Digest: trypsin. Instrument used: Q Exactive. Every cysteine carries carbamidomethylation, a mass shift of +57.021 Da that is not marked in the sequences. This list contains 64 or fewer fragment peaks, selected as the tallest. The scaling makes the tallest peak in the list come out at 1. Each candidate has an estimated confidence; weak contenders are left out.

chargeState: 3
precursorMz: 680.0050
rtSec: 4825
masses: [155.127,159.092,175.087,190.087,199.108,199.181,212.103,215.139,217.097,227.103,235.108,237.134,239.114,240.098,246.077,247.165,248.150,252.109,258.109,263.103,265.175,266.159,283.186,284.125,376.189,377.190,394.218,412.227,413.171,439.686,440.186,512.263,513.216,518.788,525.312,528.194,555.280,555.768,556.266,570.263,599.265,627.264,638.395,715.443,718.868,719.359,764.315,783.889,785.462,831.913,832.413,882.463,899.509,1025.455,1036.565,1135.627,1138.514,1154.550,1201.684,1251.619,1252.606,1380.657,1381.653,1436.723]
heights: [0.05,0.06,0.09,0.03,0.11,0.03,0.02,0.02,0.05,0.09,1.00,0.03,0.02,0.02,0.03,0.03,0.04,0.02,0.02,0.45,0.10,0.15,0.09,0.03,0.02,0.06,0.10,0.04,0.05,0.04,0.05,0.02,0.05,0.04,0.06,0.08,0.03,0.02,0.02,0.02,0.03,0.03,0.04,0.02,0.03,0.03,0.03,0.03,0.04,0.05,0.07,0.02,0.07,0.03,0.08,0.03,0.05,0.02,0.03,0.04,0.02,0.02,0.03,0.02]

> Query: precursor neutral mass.
The neutral mass is 2036.993 Da, from (m/z − 1.00728) × 3.

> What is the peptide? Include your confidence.
DFLPEGEDVHNFLLEQK(+8) - almost certain, 99%

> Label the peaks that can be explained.
- 235.108: a2
- 263.103: b2
- 266.159: y2-NH3
- 199.108: PE-CO internal
- 394.218: y3-H2O
- 265.175: y2-H2O
- 227.103: PE internal
- 283.186: y2
- 528.194: PEGED internal
- 1036.565: y8
- 832.413: y14²⁺ M+1
- 899.509: y7
- 525.312: y4
- 831.913: y14²⁺
- 155.127: y1
- 412.227: y3
- 638.395: y5
- 785.462: y6
- 518.788: y8²⁺
- 627.264: PEGEDV internal
- 284.125: PEG internal
- 1135.627: y9
- 237.134: VH internal
- 718.868: y12²⁺
- 376.189: b3
- 240.098: EQ-H2O internal
- 512.263: HNFL internal
- 258.109: EQ internal
- 252.109: HN internal
- 1436.723: y12

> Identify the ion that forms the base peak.
The ion at m/z 235.108 is a2, corresponding to the first 2 residues (DF), charge 1+, minus CO.

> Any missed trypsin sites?
Count: 0.

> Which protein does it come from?
Eukaryotic translation initiation factor 4 gamma 3 (EIF4G3, O43432), residues 1385 to 1401.